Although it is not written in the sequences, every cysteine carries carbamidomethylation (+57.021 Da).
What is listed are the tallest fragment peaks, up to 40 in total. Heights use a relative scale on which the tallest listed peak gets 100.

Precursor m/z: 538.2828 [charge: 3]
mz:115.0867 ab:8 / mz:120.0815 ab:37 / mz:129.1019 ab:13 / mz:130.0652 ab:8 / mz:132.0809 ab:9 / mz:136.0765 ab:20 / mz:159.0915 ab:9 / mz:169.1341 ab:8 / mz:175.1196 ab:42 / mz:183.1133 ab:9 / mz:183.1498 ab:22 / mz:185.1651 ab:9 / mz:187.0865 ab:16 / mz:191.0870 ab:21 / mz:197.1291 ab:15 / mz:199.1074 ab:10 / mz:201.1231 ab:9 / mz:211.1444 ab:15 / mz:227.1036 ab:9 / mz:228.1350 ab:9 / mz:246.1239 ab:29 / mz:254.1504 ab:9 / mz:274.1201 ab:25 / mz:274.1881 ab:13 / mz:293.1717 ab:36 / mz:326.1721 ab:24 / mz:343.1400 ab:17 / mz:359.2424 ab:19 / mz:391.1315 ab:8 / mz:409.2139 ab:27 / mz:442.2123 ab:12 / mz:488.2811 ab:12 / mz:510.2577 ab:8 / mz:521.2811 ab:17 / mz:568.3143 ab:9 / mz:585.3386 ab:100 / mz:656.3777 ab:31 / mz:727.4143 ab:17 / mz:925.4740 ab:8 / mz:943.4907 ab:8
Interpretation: SWSVPLDTAAPELAR
Probability: 0.99
Mods: none; Calculated monoisotopic mass: 1611.8257 Da; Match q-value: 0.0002; Protein match: NADH dehydrogenase (ndh, A0ABY3YU93); Position in protein: 425-439; Measured neutral mass: 1611.827 Da; Order not fixed by the main ion series: S1-W2, S3-L6, D7-T8, L13-A14
Annotation:
| m/z | ion |
|---|---|
| 175.1196 | y1 |
| 359.2424 | y3 |
| 488.2811 | y4 |
| 585.3386 | y5 |
| 293.1717 | y5^2+ |
| 656.3777 | y6 |
| 727.4143 | y7 |
| 943.4907 | y9 |
| 274.1201 | b2 |
| 568.3143 | y5-17 |
| 925.4740 | y9-18 |
| 343.1400 | b3-18 |
| 442.2123 | b4-18 |
| 246.1239 | a2 |
| 169.1341 | int. VP-28 |
| 183.1498 | int. PL-28 |
| 197.1291 | int. VP |
| 199.1074 | int. PE-28 |
| 211.1444 | int. PL |
| 227.1036 | int. PE |
| 326.1721 | int. PLD |
| 159.0915 | W immonium |

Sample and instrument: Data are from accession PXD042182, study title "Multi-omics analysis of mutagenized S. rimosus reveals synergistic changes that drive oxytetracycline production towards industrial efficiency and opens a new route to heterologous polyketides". Species of origin: Streptomyces rimosus subsp. rimosus. Recorded for this sample: material: cells. Peptides were produced with trypsin as the protease. Instrument | Q Exactive HF. These are deconvoluted peaks, so an ion of higher charge, the precursor included, can appear at its 1+ m/z.